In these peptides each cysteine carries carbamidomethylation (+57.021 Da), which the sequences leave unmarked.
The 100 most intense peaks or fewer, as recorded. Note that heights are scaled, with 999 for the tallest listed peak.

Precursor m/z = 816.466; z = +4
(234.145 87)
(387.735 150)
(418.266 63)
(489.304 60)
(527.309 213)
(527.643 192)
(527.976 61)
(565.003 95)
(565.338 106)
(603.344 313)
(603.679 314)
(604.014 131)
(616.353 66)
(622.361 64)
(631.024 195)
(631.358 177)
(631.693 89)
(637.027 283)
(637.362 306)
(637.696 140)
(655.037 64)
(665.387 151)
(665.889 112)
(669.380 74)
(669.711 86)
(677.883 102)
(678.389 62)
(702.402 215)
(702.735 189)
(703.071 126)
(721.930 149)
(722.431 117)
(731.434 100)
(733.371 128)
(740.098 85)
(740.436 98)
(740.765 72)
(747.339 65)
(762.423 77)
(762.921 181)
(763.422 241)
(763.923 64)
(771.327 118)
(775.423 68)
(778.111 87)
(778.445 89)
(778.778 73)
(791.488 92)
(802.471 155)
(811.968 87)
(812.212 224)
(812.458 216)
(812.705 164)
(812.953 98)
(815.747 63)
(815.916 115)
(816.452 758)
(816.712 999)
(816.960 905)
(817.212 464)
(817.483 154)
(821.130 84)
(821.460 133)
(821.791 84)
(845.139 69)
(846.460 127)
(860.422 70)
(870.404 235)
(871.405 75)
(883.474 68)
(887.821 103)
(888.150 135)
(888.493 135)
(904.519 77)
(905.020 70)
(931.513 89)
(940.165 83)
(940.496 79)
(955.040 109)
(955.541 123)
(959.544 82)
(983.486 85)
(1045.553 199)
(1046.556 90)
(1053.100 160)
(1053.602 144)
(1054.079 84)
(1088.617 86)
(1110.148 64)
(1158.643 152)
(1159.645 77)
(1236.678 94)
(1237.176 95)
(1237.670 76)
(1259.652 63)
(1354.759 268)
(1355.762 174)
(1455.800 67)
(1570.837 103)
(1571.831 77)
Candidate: RPALKPQPEAAAVIHLDTPVLNEAELAAISK, probable
Elemental formula: C146H244N40O44; Backbone bonds with an ion: 18 of 30; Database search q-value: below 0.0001; Neutral mass: 3261.835 Da; Order not shown by the fragments: R1-Q7, P8-A10, A11-V13, A28-I29, S30-K31
Peak labels: 603.679: b17+++ isotope, 603.344: b17+++, 637.362: b18+++ isotope, 637.027: b18+++, 1354.759: y13+, 812.212: prec-NH3++++, 812.458: prec-NH3++++ isotope, 702.402: b20+++, 527.309: b15+++, 1045.553: y10+, 527.643: b15+++ isotope, 702.735: b20+++ isotope, 1355.762: y13+ isotope, 812.705: prec-NH3++++ 2nd isotope, 1053.100: b20++, 802.471: y8+, 1158.643: y11+, 665.387: b13++, 387.735: b7-NH3++, 721.930: b14++, 1053.602: b20++ isotope, 637.696: b18+++ 2nd isotope, 888.150: b25+++ isotope, 821.460: b23+++ isotope, 604.014: b17+++ 2nd isotope, 703.071: b20+++ 2nd isotope, 955.541: b18++ isotope, 722.431: b14++ isotope, 665.889: b13++ isotope, 955.040: b18++, 565.338: b16+++ isotope, 1570.837: y15+, 887.821: b25+++, 677.883: y13++, 731.434: y7+, 740.436: b21+++ isotope, 812.953: prec-NH3++++ 3rd isotope, 565.003: b16+++, 1237.176: y24++ isotope, 1236.678: y24++, 791.488: b7+, 1046.556: y10+ isotope, 778.445: b22+++ isotope, 931.513: y9+, 811.968: prec-H2O++++, 778.111: b22+++, 234.145: y2+, 669.711: b19+++ isotope, 1088.617: b10+, 740.098: b21+++, 821.791: b23+++ 2nd isotope, 821.130: b23+++, 1571.831: y15+ isotope, 1159.645: y11+ isotope, 904.519: b17++, 1237.670: y24++ 2nd isotope, 669.380: b19+++, 778.778: b22+++ 2nd isotope, 740.765: b21+++ 2nd isotope, 905.020: b17++ isotope, 1455.800: y14+, 418.266: y4+, 678.389: y13++ isotope, 527.976: b15+++ 2nd isotope, 489.304: y5+

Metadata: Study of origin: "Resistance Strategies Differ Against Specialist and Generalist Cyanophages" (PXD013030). Cleavage enzyme: trypsin. Instrument and fragmentation method: Q Exactive, HCD.